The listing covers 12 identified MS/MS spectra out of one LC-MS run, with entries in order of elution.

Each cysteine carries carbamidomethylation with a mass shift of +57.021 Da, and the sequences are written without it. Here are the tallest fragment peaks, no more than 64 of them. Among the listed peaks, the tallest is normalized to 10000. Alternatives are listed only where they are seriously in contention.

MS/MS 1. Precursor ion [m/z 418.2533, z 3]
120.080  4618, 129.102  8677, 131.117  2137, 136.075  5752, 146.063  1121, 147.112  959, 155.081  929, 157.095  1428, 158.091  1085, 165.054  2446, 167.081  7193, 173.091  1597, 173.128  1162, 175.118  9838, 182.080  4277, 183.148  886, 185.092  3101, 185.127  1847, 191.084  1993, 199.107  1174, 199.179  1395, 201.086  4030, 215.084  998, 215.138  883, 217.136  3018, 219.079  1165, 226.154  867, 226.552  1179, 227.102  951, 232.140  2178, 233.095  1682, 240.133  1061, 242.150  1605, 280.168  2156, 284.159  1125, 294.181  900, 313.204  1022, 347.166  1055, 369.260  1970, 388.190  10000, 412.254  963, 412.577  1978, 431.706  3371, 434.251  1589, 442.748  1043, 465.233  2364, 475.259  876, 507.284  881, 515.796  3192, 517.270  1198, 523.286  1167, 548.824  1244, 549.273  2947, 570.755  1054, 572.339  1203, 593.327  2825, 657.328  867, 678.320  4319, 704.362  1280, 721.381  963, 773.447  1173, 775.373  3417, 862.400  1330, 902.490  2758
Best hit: RLVPLDRVER
Estimated confidence: high, 90%
Runners-up: none in contention
Modifications: none
Molecular formula: C54H97N19O15
Cleavages seen: 4 of 9
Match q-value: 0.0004
Source protein: PDZ domain-containing protein (Ferpe_1159, H9UCL5)
Fragment ions: 158.091 -> y1-NH3+, 175.118 -> y1+, 280.168 -> y4++, 369.260 -> b3+, 412.577 -> parent-NH3+++, 442.748 -> y7++, 548.824 -> y9++, 657.328 -> y5-NH3+
Probably co-isolated: EMMSPEDMKR (3+), giving 434.251 -> y3+, 678.320 -> y5+, 775.373 -> y6+, 862.400 -> y7+

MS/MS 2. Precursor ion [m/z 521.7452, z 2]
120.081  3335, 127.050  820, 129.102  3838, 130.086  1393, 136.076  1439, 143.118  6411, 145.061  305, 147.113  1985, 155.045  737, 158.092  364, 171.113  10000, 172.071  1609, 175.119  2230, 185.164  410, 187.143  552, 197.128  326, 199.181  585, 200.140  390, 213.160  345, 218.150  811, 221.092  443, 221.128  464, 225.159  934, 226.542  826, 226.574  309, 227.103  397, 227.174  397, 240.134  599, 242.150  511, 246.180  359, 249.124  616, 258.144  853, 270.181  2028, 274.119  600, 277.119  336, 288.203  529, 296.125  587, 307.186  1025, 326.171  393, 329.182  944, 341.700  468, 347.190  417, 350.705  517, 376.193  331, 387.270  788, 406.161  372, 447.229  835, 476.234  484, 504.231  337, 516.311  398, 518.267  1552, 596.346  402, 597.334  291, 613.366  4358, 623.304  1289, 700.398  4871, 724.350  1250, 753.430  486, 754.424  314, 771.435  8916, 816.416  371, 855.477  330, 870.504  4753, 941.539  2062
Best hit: GNFTFEEAK
Estimated confidence: very high, 99%
Runners-up: none in contention
Modifications: none
Molecular formula: C47H67N11O16
Cleavages seen: 7 of 8
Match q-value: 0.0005
Source protein: Protein translocase subunit SecD (secD, H9UE72)
Fragment ions: 120.081 -> immonium F, 129.102 -> y1-H2O+, 130.086 -> y1-NH3+, 147.113 -> y1+, 155.045 -> b2-NH3+, 172.071 -> b2+, 200.140 -> y2-H2O+, 218.150 -> y2+, 329.182 -> y3-H2O+, 347.190 -> y3+, 476.234 -> y4+, 623.304 -> y5+, 724.350 -> y6+
Probably co-isolated: VAVASPEVIR (2+), giving 171.113 -> b2+, 175.119 -> y1+, 270.181 -> b3+, 288.203 -> y2+, 387.270 -> y3+, 516.311 -> y4+, 613.366 -> y5+, 700.398 -> y6+, 771.435 -> y7+, 870.504 -> y8+, 941.539 -> y9+

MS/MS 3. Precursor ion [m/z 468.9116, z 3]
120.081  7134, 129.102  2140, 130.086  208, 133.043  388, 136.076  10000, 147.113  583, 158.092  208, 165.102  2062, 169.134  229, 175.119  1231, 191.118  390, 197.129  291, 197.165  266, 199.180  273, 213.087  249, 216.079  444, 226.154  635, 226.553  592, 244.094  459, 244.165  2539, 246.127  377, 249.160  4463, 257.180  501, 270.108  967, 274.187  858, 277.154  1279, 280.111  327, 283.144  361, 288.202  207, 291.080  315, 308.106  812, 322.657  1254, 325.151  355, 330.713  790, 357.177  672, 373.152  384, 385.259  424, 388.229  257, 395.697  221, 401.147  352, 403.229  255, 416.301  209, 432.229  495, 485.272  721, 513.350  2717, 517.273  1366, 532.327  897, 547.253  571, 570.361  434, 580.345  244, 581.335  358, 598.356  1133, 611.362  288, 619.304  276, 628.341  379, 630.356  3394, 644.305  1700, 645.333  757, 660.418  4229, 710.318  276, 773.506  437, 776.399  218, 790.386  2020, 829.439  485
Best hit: KLNELYPDGMPK
Estimated confidence: very high, 99%
Runners-up: none in contention
Modifications: none
Molecular formula: C63H101N15O19S
Cleavages seen: 7 of 11
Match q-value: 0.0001
Source protein: ABC-type nitrate/sulfonate/bicarbonate transport system, periplasmic component (Ferpe_0283, H9UA81)
Fragment ions: 129.102 -> y1-H2O+, 130.086 -> y1-NH3+, 136.076 -> immonium Y, 147.113 -> y1+, 226.154 -> y2-H2O+, 244.165 -> y2+, 270.108 -> int(PDG), 322.657 -> y6++, 357.177 -> int(LNE), 401.147 -> int(PDGM), 432.229 -> y4+, 485.272 -> b4+, 547.253 -> y5+, 570.361 -> a5+, 580.345 -> b5-H2O+, 598.356 -> b5+, 644.305 -> y6+

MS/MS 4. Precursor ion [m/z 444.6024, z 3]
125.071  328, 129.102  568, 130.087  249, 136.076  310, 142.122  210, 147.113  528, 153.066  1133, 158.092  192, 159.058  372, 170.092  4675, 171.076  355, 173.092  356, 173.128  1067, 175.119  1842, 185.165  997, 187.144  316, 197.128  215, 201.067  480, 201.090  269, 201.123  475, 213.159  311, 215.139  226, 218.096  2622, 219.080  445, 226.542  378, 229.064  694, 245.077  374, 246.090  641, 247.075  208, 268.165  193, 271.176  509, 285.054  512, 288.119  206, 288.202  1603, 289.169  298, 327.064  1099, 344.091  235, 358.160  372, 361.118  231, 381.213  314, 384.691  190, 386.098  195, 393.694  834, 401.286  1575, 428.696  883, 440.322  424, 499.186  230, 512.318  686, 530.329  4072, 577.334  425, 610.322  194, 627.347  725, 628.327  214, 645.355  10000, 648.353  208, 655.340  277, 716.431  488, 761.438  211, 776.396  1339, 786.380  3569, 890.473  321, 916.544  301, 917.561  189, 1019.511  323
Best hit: KVIVVTDPVAYK
Estimated confidence: high, 90%
Runners-up: none in contention
Modifications: none
Molecular formula: C63H106N14O17
Cleavages seen: 4 of 11
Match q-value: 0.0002
Source protein: Alcohol dehydrogenase, class IV (Ferpe_1767, H9UE77)
Fragment ions: 129.102 -> y1-H2O+, 130.087 -> y1-NH3+, 136.076 -> immonium Y, 147.113 -> y1+, 289.169 -> y5++, 381.213 -> y3+, 440.322 -> b4+, 577.334 -> y5+

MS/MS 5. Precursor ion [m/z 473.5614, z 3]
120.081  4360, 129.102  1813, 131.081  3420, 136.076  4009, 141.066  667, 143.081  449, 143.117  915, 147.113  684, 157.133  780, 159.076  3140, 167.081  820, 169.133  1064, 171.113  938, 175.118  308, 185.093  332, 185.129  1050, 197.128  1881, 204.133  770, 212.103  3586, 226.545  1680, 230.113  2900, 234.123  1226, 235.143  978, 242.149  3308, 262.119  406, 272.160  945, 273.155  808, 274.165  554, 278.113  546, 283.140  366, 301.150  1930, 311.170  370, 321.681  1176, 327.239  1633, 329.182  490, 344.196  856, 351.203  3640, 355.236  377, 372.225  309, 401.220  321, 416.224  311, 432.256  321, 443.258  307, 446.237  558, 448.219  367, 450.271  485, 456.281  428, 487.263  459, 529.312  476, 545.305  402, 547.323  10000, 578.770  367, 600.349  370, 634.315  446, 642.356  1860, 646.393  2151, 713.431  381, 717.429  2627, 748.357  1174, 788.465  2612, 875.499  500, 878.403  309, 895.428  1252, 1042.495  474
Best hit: VYNFFNSDREK
Estimated confidence: very high, 99%
Runners-up: none in contention
Modifications: none
Molecular formula: C64H91N17O20
Cleavages seen: 7 of 10
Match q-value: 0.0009
Source protein: Reverse gyrase (rgy, H9UDK4)
Fragment ions: 120.081 -> immonium F, 129.102 -> y1-H2O+, 136.076 -> immonium Y, 147.113 -> y1+, 235.143 -> a2+, 432.256 -> y3+, 448.219 -> y7++, 578.770 -> y9++, 634.315 -> y5+, 748.357 -> y6+, 878.403 -> y7-NH3+, 895.428 -> y7+, 1042.495 -> y8+
Probably co-isolated: ASAAVPVFGK (2+), giving 159.076 -> b2+, 204.133 -> y2+, 230.113 -> b3+, 301.150 -> b4+, 351.203 -> y3+, 450.271 -> y4+, 547.323 -> y5+, 646.393 -> y6+, 717.429 -> y7+, 788.465 -> y8+, 875.499 -> y9+

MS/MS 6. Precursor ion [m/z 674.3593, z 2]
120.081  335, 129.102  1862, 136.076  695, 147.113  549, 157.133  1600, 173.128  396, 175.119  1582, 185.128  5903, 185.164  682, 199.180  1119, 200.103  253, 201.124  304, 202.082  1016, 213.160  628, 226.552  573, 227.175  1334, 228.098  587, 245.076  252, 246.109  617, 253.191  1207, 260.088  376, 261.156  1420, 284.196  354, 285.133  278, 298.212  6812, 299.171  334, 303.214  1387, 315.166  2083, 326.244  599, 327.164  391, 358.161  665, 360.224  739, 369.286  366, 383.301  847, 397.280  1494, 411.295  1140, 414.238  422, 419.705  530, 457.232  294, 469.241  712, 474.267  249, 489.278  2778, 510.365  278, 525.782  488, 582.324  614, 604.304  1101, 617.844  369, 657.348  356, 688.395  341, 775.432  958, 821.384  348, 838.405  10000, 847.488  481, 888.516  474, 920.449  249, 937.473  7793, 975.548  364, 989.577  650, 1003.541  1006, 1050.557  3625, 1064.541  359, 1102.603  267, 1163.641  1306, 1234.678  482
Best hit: SGTVDLSTLNNVK
Estimated confidence: high, 90%
Runners-up: none in contention
Modifications: none
Molecular formula: C56H98N16O22
Cleavages seen: 8 of 12
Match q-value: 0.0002
Source protein: Uncharacterized protein (Ferpe_1912, H9UEL8)
Fragment ions: 129.102 -> y1-H2O+, 147.113 -> y1+, 228.098 -> b3-H2O+, 246.109 -> b3+, 327.164 -> b4-H2O+, 360.224 -> y3+, 474.267 -> y4+, 688.395 -> y6+, 775.432 -> y7+, 888.516 -> y8+, 1003.541 -> y9+, 1102.603 -> y10+

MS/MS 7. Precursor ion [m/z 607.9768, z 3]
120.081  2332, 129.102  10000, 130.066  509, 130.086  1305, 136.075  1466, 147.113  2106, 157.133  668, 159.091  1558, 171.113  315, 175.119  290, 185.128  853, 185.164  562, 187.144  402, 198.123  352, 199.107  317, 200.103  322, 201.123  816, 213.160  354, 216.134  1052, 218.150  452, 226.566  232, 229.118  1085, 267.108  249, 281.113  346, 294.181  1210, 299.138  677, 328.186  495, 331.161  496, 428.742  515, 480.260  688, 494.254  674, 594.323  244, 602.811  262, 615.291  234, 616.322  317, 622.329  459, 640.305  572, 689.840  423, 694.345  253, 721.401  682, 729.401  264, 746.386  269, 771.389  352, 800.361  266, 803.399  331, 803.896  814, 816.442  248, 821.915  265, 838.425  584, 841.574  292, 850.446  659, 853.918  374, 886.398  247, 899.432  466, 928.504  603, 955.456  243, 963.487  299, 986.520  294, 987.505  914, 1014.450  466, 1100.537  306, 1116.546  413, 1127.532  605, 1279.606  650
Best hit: SKDLVYEHEGAIWFK
Estimated confidence: very high, 99%
Runners-up: none in contention
Modifications: none
Molecular formula: C86H124N20O24
Cleavages seen: 12 of 14
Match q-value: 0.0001
Source protein: Arginine--tRNA ligase (argS, H9UA12)
Fragment ions: 120.081 -> immonium F, 129.102 -> y1-H2O+, 130.086 -> y1-NH3+, 136.075 -> immonium Y, 147.113 -> y1+, 157.133 -> int(AI-CO), 159.091 -> immonium W, 185.128 -> int(AI), 185.164 -> int(LV-CO), 198.123 -> b2-H2O+, 199.107 -> b2-NH3+, 201.123 -> int(DL-CO), 213.160 -> int(LV), 216.134 -> b2+, 229.118 -> int(DL), 267.108 -> int(EH), 294.181 -> y2+, 328.186 -> int(DLV), 331.161 -> b3+, 480.260 -> y3+, 494.254 -> y8++, 615.291 -> b11++, 640.305 -> y10++, 689.840 -> y11++, 721.401 -> y6+, 746.386 -> y12++, 803.896 -> y13++, 850.446 -> y7+, 955.456 -> b8-NH3+, 987.505 -> y8+, 1116.546 -> y9+, 1279.606 -> y10+

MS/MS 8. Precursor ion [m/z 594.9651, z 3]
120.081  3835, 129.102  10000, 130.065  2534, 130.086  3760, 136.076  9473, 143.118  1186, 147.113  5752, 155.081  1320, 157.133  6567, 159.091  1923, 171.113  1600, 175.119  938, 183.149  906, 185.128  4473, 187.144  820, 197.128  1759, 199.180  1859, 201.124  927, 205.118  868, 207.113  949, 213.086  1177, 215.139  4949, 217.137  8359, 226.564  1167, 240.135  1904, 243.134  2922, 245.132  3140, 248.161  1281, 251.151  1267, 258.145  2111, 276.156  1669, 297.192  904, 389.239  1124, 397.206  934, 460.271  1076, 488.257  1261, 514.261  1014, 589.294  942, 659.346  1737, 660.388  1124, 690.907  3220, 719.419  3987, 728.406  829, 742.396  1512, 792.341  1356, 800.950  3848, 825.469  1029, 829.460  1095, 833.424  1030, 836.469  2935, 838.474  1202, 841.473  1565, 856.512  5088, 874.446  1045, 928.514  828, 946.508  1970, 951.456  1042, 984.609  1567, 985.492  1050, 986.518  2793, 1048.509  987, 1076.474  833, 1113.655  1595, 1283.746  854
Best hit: ELLHTIFHNEDWTK
Estimated confidence: high, 90%
Runners-up: none in contention
Modifications: none
Molecular formula: C82H119N21O24
Cleavages seen: 4 of 13
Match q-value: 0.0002
Source protein: Transglutaminase-like enzyme, predicted cysteine protease (Ferpe_2004, H9UEV9)
Fragment ions: 120.081 -> immonium F, 129.102 -> y1-H2O+, 130.086 -> y1-NH3+, 147.113 -> y1+, 159.091 -> immonium W, 215.139 -> a2+, 243.134 -> b2+, 248.161 -> y2+, 589.294 -> parent-NH3+++, 836.469 -> b7-H2O+, 1076.474 -> y8+

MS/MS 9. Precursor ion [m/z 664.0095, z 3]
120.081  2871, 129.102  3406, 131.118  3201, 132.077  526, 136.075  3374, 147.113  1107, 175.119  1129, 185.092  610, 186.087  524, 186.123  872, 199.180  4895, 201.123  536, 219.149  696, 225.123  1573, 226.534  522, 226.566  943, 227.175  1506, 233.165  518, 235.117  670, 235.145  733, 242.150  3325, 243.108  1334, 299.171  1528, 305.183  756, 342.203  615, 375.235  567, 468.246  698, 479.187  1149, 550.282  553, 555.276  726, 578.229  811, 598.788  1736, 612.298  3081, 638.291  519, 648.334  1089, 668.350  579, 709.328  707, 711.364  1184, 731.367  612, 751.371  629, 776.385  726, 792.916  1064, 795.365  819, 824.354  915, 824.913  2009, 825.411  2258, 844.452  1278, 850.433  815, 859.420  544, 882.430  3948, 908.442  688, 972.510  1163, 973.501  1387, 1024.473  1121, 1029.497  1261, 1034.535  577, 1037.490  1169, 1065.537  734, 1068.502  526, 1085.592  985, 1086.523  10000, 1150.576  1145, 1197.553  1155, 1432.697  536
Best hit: LIDPTDGKIEIM(ox)GTDISR
Estimated confidence: very high, 99%
Runners-up: none in contention
Modifications: oxidation on M12
Molecular formula: C84H144N22O31S
Cleavages seen: 11 of 17
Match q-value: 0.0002
Source protein: Oligopeptide/dipeptide ABC transporter, ATP-binding protein (Ferpe_1836, H9UEE4)
Fragment ions: 175.119 -> y1+, 199.180 -> a2+, 227.175 -> b2+, 342.203 -> b3+, 375.235 -> y3+, 550.282 -> y15+++, 648.334 -> y6+, 668.350 -> y12++, 731.367 -> y7-CH4SO+, 776.385 -> y14++, 792.916 -> y15-CH4SO++, 795.365 -> y7+, 824.913 -> y15++, 825.411 -> y15++ 13C, 844.452 -> y8-CH4SO+, 850.433 -> y16-CH4SO++, 882.430 -> y16++, 908.442 -> y8+, 1037.490 -> y9+, 1065.537 -> b10-NH3+, 1150.576 -> y10+, 1432.697 -> y13-H2O+

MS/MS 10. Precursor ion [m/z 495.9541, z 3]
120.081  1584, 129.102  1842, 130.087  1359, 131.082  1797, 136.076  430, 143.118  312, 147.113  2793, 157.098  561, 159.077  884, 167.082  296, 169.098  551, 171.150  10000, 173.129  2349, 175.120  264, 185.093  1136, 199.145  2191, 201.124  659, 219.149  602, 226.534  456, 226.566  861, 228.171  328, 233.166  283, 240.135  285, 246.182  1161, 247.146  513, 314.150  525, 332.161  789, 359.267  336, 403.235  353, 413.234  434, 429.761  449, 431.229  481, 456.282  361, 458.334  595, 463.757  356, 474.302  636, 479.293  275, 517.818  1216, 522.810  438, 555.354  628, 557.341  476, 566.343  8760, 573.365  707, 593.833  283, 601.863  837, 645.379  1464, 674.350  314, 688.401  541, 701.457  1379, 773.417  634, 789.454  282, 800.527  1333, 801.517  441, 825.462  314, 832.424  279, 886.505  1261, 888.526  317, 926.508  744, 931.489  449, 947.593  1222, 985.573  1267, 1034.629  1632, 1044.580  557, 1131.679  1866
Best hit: SIVFITHDIATIR
Estimated confidence: high, 90%
Runners-up: none in contention
Modifications: none
Molecular formula: C68H112N18O19
Cleavages seen: 6 of 12
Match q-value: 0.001
Source protein: Oligopeptide/dipeptide ABC transporter, ATP-binding protein (Ferpe_0406, H9UAK3)
Fragment ions: 120.081 -> immonium F, 173.129 -> a2+, 175.120 -> y1+, 201.124 -> b2+, 413.234 -> y7++, 463.757 -> y8++, 593.833 -> y10++, 688.401 -> y6+, 825.462 -> y7+, 926.508 -> y8+
Probably co-isolated: VVSAPSFVKDVLVK (3+), giving 147.113 -> y1+, 199.145 -> b2+, 246.182 -> y2+, 359.267 -> y3+, 458.334 -> y4+, 573.365 -> y5+, 701.457 -> y6+, 800.527 -> y7+, 947.593 -> y8+, 1034.629 -> y9+, 1131.679 -> y10+

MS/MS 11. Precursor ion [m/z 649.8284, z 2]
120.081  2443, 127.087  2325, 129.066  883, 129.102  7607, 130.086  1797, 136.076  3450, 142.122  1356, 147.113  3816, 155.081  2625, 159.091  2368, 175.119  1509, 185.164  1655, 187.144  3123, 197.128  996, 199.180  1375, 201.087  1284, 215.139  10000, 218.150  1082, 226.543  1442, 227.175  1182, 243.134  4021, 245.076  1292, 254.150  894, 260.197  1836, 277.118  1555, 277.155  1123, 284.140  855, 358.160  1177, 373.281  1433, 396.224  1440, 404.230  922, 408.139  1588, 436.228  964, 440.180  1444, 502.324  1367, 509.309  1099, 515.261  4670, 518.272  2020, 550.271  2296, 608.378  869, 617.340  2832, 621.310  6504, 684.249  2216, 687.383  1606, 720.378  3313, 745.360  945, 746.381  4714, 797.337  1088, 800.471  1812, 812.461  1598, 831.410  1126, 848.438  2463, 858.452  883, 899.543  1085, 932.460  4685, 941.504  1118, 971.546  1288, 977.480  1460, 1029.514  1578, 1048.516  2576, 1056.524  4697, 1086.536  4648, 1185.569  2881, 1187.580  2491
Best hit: IEDEYFEIIK
Estimated confidence: very high, 99%
Runners-up: none in contention
Modifications: none
Molecular formula: C61H91N11O20
Cleavages seen: 8 of 9
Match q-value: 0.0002
Source protein: Endoglucanase (Ferpe_1841, H9UEE9)
Fragment ions: 120.081 -> immonium F, 129.102 -> y1-H2O+, 130.086 -> y1-NH3+, 136.076 -> immonium Y, 147.113 -> y1+, 215.139 -> a2+, 243.134 -> b2+, 260.197 -> y2+, 358.160 -> b3+, 373.281 -> y3+, 408.139 -> int(DEY), 440.180 -> int(EYF), 502.324 -> y4+, 797.337 -> b6+, 812.461 -> y6+, 941.504 -> y7+, 1056.524 -> y8+, 1185.569 -> y9+
Probably co-isolated: KYPGIQLVAEQVANFNR (3+), giving 175.119 -> y1+, 436.228 -> y3+, 550.271 -> y4+, 621.310 -> y5+, 687.383 -> b6+, 720.378 -> y6+, 800.471 -> b7+, 848.438 -> y7+, 977.480 -> y8+, 1048.516 -> y9+

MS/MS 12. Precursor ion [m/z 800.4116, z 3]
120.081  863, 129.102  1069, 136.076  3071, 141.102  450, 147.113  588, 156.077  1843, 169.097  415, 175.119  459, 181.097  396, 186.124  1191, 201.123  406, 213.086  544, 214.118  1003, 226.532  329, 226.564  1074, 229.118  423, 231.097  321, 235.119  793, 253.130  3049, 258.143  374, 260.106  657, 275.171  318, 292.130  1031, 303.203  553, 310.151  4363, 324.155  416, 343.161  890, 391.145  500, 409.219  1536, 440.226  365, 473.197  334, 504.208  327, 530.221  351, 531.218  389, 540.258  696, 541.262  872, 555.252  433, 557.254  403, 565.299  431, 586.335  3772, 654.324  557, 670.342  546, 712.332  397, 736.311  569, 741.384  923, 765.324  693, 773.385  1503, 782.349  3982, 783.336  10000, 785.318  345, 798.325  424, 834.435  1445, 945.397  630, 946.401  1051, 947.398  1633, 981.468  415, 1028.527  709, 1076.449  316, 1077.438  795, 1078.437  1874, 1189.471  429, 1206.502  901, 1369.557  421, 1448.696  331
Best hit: NVEVDLIAPPELQM(ox)PEGYIQK
Estimated confidence: very high, 99%
Runners-up: none in contention
Modifications: oxidation on M14
Molecular formula: C107H171N25O35S
Cleavages seen: 10 of 20
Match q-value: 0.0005
Source protein: Aspartate carbamoyltransferase (Ferpe_0278, H9UA76)
Fragment ions: 129.102 -> y1-H2O+, 136.076 -> immonium Y, 147.113 -> y1+, 186.124 -> a2+, 214.118 -> b2+, 258.143 -> y2-NH3+, 275.171 -> y2+, 343.161 -> b3+, 557.254 -> b5+, 670.342 -> b6+, 741.384 -> y13-CH4SO++, 773.385 -> y13++, 834.435 -> y7+, 981.468 -> y8+, 1448.696 -> y12+

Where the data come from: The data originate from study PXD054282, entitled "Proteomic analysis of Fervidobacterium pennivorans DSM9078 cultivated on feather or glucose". Origin (species): Fervidobacterium pennivorans DSM 9078. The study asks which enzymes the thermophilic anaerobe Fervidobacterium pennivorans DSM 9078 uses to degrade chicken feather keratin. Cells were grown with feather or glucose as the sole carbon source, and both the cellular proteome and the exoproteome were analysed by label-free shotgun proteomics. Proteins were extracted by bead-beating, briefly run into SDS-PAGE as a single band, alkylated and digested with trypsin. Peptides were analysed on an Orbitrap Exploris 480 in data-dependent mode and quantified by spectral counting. Recorded for this sample: strain: DSM 9078; genome: CP003260. The protein sample was treated with trypsin for digestion. Data were collected on Orbitrap Exploris 480.